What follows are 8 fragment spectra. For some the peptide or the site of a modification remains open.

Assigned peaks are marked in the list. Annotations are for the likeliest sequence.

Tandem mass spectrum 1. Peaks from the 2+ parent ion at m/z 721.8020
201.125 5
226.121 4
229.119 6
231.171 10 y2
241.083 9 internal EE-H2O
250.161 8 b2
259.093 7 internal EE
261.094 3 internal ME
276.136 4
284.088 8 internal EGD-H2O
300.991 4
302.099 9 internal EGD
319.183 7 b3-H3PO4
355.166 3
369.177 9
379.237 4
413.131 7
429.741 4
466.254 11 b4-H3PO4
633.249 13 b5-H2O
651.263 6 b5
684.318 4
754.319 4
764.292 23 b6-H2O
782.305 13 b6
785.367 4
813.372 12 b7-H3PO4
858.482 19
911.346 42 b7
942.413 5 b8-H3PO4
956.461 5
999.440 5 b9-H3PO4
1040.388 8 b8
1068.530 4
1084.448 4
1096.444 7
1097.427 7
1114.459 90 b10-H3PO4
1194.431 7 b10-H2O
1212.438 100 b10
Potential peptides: {"R(+6)SS(ph)FSMEEGDVL": "more likely than not, 80%", "R(+6)S(ph)SFSMEEGDVL": "less likely, 20%"}
The peaks do not settle the modification site.

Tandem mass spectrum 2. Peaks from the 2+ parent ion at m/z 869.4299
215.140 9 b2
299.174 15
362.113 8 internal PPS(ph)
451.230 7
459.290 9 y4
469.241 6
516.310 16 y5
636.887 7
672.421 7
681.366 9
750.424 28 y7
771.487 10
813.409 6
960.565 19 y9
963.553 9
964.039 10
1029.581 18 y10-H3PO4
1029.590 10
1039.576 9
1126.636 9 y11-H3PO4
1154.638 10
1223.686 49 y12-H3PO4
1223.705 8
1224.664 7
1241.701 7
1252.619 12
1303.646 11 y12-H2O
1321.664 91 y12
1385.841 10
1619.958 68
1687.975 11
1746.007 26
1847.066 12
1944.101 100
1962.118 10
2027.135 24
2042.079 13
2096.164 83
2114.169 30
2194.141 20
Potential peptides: {"TLSDPPS(ph)PLPHGPPNK(+4)": "almost certain, 99%"}
Mods: phosphorylation on S7 and a SILAC label on K16
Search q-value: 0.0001
Residues the ladder does not order: T1-L2, S3-D4, P5-S7, P8-L9, P10-H11, P13-K16

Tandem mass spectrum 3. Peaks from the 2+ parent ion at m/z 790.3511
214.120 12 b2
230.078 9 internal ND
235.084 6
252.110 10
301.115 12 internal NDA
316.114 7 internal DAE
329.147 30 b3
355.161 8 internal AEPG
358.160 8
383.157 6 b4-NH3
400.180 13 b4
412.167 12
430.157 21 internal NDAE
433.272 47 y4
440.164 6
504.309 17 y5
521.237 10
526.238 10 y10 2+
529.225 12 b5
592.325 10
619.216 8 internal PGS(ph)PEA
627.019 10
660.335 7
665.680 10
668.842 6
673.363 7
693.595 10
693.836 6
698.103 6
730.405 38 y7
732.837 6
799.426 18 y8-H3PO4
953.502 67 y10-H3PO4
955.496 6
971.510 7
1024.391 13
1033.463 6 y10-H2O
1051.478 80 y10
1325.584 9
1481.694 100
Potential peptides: {"VNDAEPGS(ph)PEAPQGK(+4)": "almost certain, 99%"}
Mods: phosphorylation on S8 and a SILAC label on K15
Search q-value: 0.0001
Residues the ladder does not order: V1-N2, P6-S8, P9-E10, P12-K15

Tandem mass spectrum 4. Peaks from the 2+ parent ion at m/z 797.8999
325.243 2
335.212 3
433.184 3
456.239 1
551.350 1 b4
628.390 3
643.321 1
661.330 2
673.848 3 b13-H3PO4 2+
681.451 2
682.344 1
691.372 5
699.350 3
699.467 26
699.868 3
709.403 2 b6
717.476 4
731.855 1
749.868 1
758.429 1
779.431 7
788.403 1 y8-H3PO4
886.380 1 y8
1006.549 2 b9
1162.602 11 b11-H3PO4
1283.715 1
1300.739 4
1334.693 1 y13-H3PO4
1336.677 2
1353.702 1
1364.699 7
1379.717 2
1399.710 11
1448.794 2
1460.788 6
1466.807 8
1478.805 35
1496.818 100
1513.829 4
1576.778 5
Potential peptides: {"R(+6)R(+6)PESAPAESS(ph)PSK(+4)": "more likely than not, 65%", "R(+6)R(+6)PESAPAES(ph)SPSK(+4)": "less likely, 15%", "R(+6)R(+6)PESAPAESSPS(ph)K(+4)": "less likely, 10%"}
The peaks do not settle the modification site.

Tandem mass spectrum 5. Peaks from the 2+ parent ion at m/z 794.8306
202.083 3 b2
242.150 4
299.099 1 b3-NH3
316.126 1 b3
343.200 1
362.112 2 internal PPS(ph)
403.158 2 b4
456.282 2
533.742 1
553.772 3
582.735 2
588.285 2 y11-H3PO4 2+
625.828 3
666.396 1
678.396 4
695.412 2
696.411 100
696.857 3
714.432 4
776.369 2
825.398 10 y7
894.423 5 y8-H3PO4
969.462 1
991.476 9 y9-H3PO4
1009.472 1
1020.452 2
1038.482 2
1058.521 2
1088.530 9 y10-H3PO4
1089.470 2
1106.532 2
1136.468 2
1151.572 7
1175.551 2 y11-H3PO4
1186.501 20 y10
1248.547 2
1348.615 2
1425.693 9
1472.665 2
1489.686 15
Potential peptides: {"NSNSPPS(ph)PSSMNQR(+6)": "highly likely, 85%"}
Mods: phosphorylation on S7 and a heavy SILAC label on R14
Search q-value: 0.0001
Residues the ladder does not order: N1-S2, P5-S7, P8-R14

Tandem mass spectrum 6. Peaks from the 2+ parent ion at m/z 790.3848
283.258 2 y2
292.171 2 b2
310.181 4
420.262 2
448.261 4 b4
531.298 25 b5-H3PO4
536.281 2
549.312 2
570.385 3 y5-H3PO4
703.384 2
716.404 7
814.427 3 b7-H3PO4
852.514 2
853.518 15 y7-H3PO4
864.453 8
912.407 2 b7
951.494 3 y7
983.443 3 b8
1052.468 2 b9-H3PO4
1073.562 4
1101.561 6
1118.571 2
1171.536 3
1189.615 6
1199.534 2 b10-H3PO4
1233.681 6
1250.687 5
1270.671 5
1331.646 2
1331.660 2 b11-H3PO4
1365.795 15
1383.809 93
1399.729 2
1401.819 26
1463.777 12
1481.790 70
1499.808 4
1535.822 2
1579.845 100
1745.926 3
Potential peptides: {"R(+6)EGVT(ph)PWAS(ph)FK(+4)K(+4)": "highly likely, 90%"}
Mods: a heavy SILAC label on R1, phosphorylation on T5, phosphorylation on S9, a SILAC label on K11 and a SILAC label on K12
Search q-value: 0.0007
Residues the ladder does not order: R1-E2, G3-V4, P6-W7, S9-F10

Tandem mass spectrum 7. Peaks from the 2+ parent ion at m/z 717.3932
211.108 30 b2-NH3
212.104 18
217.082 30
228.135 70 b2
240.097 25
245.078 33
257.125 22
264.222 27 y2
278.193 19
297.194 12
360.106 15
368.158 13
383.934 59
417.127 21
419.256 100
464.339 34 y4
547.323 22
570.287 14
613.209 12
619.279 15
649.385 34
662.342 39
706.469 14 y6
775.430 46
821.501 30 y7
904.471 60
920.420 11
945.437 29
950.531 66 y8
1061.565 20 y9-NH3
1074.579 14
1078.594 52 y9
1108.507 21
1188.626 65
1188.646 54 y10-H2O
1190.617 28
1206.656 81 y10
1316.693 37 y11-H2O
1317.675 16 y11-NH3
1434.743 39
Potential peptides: {"VQQQEDEITVLK(+4)": "almost certain, 99%"}
Mods: a SILAC label on K12
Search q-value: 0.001
Residues the ladder does not order: V1-Q2, E7-I8, T9-V10, L11-K12

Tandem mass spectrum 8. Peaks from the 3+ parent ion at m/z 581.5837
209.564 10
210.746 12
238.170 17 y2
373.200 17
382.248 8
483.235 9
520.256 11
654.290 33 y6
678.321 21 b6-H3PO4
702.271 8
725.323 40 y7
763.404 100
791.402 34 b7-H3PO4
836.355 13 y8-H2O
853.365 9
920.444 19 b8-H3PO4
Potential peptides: {"S(ph)ER(+6)TESLEAGDDESK(+4)": "about even, 40%", "SER(+6)TES(ph)LEAGDDESK(+4)": "less likely, 30%", "SER(+6)T(ph)ESLEAGDDESK(+4)": "less likely, 20%"}
The peaks do not settle the modification site.

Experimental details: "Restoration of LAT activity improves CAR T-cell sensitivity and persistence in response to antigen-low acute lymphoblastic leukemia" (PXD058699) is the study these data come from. The sample analysed here came from Homo sapiens. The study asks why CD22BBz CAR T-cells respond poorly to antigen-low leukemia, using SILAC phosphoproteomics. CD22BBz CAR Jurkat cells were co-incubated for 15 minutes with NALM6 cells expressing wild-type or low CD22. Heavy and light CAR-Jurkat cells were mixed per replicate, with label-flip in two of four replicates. The digestion used trypsin. The measurements were made on Q Exactive HF-X. Fragments with a clear isotope pattern were recalculated as singly charged ions.